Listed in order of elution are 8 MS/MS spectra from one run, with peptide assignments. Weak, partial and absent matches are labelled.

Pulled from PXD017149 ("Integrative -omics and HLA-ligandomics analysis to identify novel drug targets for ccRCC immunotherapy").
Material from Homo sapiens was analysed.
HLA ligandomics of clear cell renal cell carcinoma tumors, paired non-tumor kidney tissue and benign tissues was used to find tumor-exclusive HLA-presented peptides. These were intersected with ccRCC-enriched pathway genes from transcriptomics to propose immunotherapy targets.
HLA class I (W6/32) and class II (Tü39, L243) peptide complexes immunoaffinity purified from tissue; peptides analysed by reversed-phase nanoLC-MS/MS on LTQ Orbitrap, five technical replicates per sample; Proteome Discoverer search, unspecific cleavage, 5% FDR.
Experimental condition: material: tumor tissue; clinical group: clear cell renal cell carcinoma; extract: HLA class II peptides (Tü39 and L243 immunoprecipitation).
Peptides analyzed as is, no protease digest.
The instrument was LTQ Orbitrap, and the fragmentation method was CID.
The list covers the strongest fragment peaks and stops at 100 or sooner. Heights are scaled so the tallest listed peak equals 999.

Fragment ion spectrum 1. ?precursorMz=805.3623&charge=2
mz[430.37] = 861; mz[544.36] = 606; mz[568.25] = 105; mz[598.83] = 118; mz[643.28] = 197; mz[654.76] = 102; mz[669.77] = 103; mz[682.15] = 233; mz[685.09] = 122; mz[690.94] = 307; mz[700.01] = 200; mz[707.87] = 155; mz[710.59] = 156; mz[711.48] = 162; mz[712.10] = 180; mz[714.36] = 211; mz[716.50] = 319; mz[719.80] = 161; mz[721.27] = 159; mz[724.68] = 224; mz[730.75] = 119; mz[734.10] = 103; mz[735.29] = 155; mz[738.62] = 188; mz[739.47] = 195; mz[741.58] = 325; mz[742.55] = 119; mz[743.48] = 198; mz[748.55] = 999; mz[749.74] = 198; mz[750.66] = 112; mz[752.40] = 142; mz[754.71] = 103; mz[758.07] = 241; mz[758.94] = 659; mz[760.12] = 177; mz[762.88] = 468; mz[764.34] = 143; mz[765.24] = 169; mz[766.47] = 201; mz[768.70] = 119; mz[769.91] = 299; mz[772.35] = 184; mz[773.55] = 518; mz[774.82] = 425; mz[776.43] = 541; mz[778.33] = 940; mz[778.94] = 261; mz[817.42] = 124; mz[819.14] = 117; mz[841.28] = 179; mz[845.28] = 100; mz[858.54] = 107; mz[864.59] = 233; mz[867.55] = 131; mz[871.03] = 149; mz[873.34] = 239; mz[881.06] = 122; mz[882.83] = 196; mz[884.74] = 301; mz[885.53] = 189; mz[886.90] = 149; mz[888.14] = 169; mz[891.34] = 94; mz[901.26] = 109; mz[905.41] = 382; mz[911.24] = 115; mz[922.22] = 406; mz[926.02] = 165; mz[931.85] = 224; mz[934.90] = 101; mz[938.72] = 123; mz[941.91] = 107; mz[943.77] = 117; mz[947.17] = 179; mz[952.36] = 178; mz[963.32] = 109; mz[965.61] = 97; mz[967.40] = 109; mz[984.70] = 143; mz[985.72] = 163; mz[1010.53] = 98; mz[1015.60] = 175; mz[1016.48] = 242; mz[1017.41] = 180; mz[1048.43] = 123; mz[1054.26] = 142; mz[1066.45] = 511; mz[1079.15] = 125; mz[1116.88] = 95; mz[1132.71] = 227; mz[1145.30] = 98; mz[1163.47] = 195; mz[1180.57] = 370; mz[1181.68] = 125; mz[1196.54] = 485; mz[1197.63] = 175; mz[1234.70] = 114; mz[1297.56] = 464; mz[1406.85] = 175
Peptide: NPTTYQM(ox)DVNPEGK (strong, 90%)
Theoretical neutral mass: 1608.7090 Da | Bonds covered: 5 of 13 | Protein match: Epidermal growth factor receptor (EGFR, P00533) | Observed mass: 1608.710 Da | Order not shown by the fragments: N1-T3, Y5-Q6, M7-D8, N10-K14
Ions assigned:
  905.41 y8
  967.40 b8
  1016.48 y9-17
  1048.43 b9-18
  1066.45 b9
  1163.47 b10-17
  1196.54 y10
  1297.56 y11

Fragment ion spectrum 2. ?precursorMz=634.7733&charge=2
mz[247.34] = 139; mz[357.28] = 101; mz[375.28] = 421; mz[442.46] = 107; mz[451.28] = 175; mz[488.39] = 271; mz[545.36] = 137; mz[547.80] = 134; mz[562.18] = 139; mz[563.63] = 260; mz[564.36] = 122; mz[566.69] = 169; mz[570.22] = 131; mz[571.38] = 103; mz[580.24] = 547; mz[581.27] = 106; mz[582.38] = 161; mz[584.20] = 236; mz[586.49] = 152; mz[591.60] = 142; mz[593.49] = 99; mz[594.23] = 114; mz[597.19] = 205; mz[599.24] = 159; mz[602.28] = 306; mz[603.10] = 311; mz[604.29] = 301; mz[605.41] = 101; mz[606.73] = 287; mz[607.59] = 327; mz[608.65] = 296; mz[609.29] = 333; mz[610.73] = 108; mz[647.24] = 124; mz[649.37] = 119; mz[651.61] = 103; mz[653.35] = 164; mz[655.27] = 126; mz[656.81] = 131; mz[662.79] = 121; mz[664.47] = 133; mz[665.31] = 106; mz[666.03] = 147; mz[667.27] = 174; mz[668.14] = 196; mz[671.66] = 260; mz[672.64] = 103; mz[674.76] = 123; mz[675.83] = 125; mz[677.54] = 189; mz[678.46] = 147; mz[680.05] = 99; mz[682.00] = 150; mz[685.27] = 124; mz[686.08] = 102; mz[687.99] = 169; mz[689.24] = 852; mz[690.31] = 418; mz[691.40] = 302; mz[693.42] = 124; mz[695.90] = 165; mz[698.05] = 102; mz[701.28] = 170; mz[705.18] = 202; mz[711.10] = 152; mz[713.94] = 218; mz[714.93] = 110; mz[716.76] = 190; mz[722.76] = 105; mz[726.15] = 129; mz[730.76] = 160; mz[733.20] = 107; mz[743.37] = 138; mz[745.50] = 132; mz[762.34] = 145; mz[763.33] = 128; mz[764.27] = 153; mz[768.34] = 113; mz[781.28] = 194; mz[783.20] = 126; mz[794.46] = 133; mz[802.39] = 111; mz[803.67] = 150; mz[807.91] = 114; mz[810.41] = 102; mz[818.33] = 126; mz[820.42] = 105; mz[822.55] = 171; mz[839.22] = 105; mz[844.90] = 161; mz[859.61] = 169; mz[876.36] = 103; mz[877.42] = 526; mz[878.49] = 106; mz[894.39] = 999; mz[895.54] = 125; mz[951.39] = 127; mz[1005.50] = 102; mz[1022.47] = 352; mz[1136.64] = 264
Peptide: FSSEESNLGANN (moderate, 80%)
Observed mass: 1267.532 Da
Ions assigned:
  580.24 b5
  602.28 y6
  667.27 b6
  764.27 b7-17
  781.28 b7
  818.33 y8
  876.36 b8-18
  894.39 b8
  951.39 b9
  1022.47 b10

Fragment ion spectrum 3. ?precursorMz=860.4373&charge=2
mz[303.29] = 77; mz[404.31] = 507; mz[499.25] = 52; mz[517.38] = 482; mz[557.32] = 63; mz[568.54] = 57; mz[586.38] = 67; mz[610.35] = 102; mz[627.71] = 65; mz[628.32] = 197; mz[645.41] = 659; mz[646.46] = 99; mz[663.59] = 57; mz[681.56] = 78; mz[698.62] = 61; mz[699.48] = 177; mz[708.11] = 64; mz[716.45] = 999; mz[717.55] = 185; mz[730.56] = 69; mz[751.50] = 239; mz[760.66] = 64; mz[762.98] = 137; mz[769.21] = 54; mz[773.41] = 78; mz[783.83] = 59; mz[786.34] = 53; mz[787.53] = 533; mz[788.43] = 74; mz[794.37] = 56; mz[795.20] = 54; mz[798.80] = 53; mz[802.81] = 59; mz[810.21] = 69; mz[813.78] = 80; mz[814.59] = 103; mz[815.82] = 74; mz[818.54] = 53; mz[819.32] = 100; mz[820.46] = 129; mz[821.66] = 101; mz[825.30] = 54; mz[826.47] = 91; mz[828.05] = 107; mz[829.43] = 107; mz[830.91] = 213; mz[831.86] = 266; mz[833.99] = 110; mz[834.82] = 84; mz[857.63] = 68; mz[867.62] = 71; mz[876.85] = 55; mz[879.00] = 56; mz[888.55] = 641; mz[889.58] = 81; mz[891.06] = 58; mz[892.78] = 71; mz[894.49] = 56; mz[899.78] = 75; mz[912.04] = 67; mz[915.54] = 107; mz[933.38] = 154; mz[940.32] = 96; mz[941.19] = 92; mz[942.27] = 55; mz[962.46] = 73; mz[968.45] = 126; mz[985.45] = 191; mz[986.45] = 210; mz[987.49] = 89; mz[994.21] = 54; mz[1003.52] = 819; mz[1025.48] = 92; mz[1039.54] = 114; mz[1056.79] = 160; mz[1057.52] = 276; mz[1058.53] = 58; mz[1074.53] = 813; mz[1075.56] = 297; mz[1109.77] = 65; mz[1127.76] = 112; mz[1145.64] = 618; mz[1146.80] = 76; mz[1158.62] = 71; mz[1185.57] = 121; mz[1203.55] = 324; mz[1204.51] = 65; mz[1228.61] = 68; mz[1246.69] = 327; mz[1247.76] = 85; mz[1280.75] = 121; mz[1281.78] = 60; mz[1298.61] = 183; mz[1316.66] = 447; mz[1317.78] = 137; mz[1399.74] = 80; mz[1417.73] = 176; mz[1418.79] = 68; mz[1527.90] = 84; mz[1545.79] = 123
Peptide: SQSRLFEEPELTQR (very weak, 25%)
Observed mass: 1718.860 Da
Ions assigned:
  628.32 y5-18
  773.41 b13^2
  1057.52 b9-17
  1058.53 b9-17 13C
  1074.53 b9
  1185.57 b10-18
  1203.55 b10
  1298.61 b11-18
  1316.66 b11
  1399.74 b12-18
  1417.73 b12
  1545.79 b13

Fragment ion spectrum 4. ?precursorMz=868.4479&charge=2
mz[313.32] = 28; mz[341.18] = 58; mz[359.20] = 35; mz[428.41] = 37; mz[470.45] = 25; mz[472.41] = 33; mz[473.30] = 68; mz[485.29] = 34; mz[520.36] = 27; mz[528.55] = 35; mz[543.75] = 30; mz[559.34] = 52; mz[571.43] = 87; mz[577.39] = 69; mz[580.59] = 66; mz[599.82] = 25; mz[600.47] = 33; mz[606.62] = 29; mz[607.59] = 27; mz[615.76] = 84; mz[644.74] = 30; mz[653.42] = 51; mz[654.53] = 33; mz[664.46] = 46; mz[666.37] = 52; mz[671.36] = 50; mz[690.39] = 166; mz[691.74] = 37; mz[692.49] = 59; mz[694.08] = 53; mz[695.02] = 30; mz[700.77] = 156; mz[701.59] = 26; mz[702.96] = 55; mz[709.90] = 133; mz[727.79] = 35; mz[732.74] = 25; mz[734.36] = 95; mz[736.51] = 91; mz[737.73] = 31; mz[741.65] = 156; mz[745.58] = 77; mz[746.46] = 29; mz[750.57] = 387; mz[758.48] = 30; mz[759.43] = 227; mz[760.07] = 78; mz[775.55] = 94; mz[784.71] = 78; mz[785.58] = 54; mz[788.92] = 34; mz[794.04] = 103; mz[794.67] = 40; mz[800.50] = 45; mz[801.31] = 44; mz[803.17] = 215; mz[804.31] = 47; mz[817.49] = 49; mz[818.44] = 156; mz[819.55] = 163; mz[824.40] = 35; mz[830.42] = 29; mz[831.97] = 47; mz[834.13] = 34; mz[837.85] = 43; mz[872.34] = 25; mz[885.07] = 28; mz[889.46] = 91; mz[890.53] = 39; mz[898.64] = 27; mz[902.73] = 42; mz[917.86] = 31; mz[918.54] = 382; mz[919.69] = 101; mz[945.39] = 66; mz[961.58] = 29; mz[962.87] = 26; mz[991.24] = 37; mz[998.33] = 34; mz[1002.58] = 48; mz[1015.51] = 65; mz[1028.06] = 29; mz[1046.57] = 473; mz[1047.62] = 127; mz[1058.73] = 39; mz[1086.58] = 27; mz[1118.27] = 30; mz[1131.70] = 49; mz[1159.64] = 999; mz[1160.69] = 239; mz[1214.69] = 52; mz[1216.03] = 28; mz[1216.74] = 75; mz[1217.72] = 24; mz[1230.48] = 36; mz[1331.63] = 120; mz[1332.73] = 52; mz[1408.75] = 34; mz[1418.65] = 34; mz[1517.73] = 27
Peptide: TPESRYLAQIGDSVSL (very strong, 99%)
Theoretical neutral mass: 1734.8788 Da | Bonds covered: 9 of 15 | Protein match: Vascular cell adhesion protein 1 (VCAM1, P19320) | Observed mass: 1734.881 Da | Order not shown by the fragments: T1-E3, S4-Y6, G11-D12, S15-L16
Ions assigned:
  599.82 b11-18^2
  690.39 y7
  734.36 b6
  818.44 y8
  830.42 b7-17
  889.46 y9
  1002.58 y10
  1046.57 b9
  1159.64 b10
  1331.63 b12
  1408.75 y13
  1418.65 b13
  1517.73 b14

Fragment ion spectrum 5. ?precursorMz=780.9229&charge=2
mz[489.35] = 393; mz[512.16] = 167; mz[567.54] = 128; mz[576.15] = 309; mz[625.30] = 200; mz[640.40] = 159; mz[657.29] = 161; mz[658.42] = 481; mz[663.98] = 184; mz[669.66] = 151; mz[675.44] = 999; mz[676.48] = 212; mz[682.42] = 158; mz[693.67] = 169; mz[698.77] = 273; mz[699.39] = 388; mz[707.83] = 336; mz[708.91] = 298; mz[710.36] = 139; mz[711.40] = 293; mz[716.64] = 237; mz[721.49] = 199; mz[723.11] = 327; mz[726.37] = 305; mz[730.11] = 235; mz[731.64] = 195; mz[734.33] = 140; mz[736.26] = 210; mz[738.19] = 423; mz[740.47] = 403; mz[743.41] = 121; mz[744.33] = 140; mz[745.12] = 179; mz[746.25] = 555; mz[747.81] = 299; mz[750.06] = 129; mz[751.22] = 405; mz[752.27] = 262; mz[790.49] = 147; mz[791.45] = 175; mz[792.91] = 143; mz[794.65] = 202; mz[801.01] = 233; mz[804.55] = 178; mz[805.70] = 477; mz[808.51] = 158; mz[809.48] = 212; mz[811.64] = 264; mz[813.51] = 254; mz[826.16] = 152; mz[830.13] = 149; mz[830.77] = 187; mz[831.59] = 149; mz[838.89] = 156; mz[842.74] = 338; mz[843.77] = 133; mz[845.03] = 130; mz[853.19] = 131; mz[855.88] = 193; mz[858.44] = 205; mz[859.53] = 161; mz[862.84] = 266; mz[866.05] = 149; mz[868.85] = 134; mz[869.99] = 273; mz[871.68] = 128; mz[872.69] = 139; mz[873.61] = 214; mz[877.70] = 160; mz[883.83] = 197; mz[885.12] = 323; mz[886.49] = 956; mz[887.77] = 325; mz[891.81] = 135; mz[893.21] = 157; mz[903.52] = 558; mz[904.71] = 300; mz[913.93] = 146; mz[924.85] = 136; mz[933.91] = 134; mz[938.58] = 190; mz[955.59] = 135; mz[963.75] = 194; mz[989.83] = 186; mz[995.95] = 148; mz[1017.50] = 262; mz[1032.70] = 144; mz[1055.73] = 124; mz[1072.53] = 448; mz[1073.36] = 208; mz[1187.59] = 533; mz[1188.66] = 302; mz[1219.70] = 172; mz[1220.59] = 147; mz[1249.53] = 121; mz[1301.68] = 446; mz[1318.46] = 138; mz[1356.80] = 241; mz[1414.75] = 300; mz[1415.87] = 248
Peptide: NKVFSVDINGLNIQ (moderate, 65%)
Observed mass: 1559.831 Da
Ions assigned:
  699.39 b13-17^2
  886.49 y8
  903.52 b8
  1017.50 b9
  1072.53 y10
  1187.59 b11
  1301.68 b12
  1414.75 b13

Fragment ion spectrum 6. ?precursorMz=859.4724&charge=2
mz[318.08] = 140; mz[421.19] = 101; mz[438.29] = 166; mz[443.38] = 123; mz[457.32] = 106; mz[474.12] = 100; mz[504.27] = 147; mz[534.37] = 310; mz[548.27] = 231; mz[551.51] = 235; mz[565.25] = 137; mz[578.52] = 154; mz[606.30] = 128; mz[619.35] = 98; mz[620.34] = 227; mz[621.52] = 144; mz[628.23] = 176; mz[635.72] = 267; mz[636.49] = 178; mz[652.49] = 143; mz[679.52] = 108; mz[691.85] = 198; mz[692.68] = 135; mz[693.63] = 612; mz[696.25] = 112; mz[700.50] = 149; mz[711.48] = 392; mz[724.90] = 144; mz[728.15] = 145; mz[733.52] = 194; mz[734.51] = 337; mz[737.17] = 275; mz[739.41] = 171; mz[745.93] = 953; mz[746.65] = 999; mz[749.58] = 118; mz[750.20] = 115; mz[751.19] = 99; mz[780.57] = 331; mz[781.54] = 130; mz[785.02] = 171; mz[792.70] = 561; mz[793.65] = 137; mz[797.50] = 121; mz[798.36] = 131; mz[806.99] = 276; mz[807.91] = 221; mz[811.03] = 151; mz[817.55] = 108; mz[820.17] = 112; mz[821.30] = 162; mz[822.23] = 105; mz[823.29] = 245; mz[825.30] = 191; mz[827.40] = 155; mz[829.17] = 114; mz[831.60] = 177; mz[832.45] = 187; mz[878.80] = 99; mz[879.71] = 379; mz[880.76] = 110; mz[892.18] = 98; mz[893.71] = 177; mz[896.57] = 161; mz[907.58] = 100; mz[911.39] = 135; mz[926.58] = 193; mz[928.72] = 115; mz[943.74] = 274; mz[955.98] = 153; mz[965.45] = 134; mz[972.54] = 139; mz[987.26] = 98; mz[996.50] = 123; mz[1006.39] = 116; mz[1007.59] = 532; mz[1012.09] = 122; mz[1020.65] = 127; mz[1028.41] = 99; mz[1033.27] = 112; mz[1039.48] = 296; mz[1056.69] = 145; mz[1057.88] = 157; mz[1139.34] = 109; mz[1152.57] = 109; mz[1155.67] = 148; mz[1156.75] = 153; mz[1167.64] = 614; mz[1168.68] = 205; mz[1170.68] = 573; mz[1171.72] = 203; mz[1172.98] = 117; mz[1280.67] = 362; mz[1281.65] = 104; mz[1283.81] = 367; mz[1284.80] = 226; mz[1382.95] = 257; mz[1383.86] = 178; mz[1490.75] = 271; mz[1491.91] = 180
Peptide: LNPLIKLSGAYLVDDS (strong, 90%)
Theoretical neutral mass: 1716.9298 Da | Bonds covered: 6 of 15 | Protein match: Cation-independent mannose-6-phosphate receptor (IGF2R, P11717) | Observed mass: 1716.930 Da | Order not shown by the fragments: L1-N2, P3-L4, I5-K6, L7-A10, V13-S16
Ions assigned:
  318.08 y3-18
  548.27 y5
  745.93 y14^2
  1007.59 b10
  1039.48 y10
  1170.68 b11
  1280.67 y12
  1283.81 b12
  1284.80 b12 13C

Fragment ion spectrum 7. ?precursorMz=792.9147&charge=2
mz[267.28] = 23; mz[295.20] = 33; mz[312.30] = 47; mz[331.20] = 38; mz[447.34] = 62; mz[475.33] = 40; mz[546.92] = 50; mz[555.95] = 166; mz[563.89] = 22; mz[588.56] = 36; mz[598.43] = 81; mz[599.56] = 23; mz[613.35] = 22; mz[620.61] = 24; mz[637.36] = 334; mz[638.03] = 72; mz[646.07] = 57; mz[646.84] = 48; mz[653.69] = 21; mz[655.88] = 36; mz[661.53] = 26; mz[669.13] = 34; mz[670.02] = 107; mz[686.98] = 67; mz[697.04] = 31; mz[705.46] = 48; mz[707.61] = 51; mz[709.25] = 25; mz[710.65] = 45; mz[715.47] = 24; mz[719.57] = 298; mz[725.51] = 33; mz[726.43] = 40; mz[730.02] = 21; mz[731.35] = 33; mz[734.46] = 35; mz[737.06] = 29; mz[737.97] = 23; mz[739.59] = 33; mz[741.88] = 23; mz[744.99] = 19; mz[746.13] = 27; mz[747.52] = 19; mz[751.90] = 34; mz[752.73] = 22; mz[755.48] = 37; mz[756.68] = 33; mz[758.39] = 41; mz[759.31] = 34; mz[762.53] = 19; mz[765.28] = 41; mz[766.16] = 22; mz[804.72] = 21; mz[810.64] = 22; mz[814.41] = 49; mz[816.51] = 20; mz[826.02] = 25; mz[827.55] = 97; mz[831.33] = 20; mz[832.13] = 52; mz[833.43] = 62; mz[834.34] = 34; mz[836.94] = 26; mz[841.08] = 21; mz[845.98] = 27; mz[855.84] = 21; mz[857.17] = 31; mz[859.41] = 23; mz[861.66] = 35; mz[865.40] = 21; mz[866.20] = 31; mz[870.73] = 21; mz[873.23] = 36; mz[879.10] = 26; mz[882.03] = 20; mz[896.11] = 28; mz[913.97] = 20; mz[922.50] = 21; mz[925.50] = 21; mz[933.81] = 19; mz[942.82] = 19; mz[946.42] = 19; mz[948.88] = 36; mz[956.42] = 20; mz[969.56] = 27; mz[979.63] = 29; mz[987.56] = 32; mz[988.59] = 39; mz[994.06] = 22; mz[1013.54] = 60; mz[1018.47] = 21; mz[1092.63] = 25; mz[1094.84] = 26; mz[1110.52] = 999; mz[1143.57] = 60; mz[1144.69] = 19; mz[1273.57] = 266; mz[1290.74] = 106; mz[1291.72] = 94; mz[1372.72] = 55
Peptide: LVVYPWTQRFFE (very strong, 98%)
Theoretical neutral mass: 1583.8136 Da | Bonds covered: 6 of 11 | Observed mass: 1583.815 Da | Order not shown by the fragments: L1-V2, P5-W6, T7-Q8, R9-F10, F11-E12
Ions assigned:
  637.36 b10-17^2
  758.39 b6
  969.56 b8-18
  987.56 b8
  1110.52 y8
  1273.57 y9
  1290.74 b10
  1372.72 y10

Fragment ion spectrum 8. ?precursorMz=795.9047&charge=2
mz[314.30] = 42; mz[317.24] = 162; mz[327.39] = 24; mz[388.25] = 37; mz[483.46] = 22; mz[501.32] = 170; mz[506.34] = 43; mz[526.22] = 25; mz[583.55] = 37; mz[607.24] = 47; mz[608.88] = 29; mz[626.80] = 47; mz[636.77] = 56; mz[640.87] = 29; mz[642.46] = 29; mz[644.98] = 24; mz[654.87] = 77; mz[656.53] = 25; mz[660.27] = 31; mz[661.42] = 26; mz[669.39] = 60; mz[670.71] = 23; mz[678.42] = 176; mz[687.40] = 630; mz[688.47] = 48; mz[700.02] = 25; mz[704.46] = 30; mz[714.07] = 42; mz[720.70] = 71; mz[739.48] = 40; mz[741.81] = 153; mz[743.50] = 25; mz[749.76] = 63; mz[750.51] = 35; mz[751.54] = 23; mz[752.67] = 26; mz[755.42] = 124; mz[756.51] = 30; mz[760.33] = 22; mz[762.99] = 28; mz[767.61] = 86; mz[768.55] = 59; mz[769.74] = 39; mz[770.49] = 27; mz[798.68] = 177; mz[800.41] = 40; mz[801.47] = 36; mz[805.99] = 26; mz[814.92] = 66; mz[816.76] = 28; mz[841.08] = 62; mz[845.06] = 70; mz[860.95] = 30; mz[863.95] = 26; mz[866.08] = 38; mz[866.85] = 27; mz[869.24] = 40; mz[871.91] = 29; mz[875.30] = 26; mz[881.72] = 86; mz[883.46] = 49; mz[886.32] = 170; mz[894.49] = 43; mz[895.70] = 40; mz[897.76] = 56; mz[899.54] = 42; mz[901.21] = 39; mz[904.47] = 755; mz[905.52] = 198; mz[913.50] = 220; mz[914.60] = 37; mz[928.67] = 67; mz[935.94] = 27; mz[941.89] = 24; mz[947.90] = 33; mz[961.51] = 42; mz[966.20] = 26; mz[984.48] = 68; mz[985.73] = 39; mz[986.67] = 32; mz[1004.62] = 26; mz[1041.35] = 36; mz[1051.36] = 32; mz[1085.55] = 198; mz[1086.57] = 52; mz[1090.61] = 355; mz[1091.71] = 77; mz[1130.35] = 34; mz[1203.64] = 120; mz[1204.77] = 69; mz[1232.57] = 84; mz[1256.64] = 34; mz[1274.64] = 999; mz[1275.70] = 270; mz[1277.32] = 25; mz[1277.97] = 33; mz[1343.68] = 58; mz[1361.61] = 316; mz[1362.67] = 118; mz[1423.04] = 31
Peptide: SGDVFTALIGEIASPN (strong, 90%)
Theoretical neutral mass: 1589.7937 Da | Bonds covered: 7 of 15 | Protein match: Complement C1s subcomponent (C1S, P09871) | Observed mass: 1589.795 Da | Order not shown by the fragments: S1-F5, T6-A7, E11-I12, S14-N16
Ions assigned:
  800.41 y8
  904.47 b9
  913.50 y9
  961.51 b10
  1085.55 y11
  1086.57 y11 13C
  1203.64 b12
  1256.64 b13-18
  1274.64 b13
  1343.68 b14-18